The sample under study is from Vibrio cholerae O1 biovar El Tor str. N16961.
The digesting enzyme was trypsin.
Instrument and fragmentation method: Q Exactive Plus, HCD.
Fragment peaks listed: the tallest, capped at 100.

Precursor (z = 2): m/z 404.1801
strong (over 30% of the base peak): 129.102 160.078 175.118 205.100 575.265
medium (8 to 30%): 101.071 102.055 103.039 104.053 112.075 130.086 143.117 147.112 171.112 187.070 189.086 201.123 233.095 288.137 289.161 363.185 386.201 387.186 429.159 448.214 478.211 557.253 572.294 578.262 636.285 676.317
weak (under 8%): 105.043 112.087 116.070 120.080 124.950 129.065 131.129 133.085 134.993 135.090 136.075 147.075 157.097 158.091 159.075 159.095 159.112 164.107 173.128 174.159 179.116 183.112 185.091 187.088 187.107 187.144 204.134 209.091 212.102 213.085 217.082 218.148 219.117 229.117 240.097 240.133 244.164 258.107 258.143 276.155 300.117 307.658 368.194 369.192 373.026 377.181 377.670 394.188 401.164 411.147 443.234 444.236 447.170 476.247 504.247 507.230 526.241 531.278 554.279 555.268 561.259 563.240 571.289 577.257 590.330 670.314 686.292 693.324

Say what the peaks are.
ion	m/z
y1 +K	147.112
y2 +E	276.155
y3 +S	363.185
y4 +D	478.211
y5 +P	575.265
y5^2	288.137
y6 +T	676.317
b2 +MT	233.095
y1-H2O	129.102
y1-NH3	130.086
y2-H2O	258.143
y5-H2O	557.253
a2	205.100
int(PDS)	300.117
int(TPDS)	401.164
int(PDSE)	429.159
Imm-E	102.055
Imm-M	104.053

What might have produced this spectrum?
MTPDSEK [confident, 99%]

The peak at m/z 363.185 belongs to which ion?
The signal at m/z 363.185 is annotated y3: the last 3 residues (SEK), charge 1+.